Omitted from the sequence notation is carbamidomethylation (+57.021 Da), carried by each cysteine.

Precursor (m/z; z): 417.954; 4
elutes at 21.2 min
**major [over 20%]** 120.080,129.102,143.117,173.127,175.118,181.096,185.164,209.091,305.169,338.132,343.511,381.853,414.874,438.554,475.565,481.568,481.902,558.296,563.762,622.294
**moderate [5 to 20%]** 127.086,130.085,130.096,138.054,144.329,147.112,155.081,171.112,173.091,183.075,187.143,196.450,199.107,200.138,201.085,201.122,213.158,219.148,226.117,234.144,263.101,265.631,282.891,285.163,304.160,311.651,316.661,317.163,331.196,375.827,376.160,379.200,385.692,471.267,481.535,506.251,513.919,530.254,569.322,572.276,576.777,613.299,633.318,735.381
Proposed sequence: EPEAVDDRARPEER
Probability correct: 99%
Modifications: none; Intensity explained: 51%; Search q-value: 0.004; Protein match: Nuclear receptor coactivator 5 (NCOA5, A0A671TJI7); Position in protein: 290-303; Order taken from the database: A9-R10, P11-E12
Fragment assignments:
| m/z | ion |
|---|---|
| 143.117 | AV-CO internal |
| 171.112 | AV internal |
| 173.091 | EA-CO internal |
| 175.118 | y1 |
| 183.075 | EA-H2O internal |
| 199.107 | a2 |
| 201.085 | EA internal |
| 209.091 | b2-H2O |
| 265.631 | y4²⁺ |
| 304.160 | y2 |
| 305.169 | y7³⁺ |
| 338.132 | b3-H2O |
| 343.511 | y8³⁺ |
| 379.200 | y6²⁺ |
| 381.853 | y9³⁺ |
| 385.692 | y13⁴⁺ |
| 414.874 | y10³⁺ |
| 438.554 | y11³⁺ |
| 481.568 | y12³⁺ |
| 481.902 | y12³⁺ iso1 |
| 506.251 | y8-NH3²⁺ |
| 513.919 | y13³⁺ |
| 530.254 | y4 |
| 563.762 | y9-NH3²⁺ |
| 572.276 | y9²⁺ |
| 613.299 | y10-NH3²⁺ |

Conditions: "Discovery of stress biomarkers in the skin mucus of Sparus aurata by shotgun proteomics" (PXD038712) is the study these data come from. Species of origin: Sparus aurata. Recorded for this sample: material: skin mucus; treatment: hypoxia. Digestion was done with trypsin. The mass spectrometer was Q Exactive.